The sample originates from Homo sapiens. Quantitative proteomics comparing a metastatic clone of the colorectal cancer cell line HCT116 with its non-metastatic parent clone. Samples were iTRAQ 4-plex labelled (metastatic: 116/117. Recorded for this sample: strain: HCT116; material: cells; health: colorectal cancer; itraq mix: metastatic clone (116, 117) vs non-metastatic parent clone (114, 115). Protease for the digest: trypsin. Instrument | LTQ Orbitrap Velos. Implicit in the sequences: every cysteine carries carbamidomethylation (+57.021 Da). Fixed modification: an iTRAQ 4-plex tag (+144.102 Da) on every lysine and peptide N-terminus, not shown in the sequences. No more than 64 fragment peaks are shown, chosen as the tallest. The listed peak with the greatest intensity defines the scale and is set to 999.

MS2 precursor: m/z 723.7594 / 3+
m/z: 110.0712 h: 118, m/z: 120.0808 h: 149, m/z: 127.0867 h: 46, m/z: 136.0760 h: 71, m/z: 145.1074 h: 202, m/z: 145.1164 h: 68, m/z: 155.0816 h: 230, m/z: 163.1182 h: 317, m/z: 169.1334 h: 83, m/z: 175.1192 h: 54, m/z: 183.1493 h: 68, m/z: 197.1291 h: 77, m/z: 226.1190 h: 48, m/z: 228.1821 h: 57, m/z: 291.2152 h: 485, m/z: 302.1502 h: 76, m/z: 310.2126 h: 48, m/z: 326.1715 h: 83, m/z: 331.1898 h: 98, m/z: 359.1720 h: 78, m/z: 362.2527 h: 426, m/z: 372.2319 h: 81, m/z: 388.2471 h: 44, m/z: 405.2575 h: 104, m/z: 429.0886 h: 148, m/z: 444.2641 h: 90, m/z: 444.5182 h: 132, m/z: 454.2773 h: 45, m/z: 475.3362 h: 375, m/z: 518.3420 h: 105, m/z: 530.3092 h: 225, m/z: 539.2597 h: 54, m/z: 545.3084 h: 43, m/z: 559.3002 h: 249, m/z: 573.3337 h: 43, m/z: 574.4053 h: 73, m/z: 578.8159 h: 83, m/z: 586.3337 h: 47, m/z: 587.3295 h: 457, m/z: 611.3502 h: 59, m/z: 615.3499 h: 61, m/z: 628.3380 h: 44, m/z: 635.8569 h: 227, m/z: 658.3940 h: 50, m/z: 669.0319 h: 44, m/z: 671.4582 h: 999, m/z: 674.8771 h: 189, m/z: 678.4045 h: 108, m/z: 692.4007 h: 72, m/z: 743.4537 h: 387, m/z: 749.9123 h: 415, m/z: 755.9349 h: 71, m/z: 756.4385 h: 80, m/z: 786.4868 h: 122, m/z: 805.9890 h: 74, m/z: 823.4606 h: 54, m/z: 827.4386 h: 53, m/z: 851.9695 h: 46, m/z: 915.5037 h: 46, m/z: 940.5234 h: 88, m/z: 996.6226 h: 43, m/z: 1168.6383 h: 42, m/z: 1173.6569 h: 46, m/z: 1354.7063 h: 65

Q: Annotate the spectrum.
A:
291.2152,y1
362.2527,y2
475.3362,y3
574.4053,y4
671.4582,y5
786.4868,y6
996.6226,y8
805.9890,y12++
331.1898,b1
559.3002,b3
530.3092,b6++
1173.6569,b7
587.3295,b7++
635.8569,b8++
692.4007,b9++
749.9123,b10++
578.8159,b7-NH3++
169.1334,PV-CO internal
197.1291,PV internal
310.2126,PVL internal
326.1715,PLD internal

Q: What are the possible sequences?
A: WLDLKDNPLDPVLAK, 99%

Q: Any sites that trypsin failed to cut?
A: Missed after K5; count 1.

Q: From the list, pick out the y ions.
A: y1, y2, y3, y4, y5, y6, y8 and y12.

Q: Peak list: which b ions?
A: b1, b3, b6, b7, b8, b9 and b10.

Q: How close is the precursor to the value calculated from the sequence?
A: Theory gives m/z 723.7596; the error is then -0.3 ppm.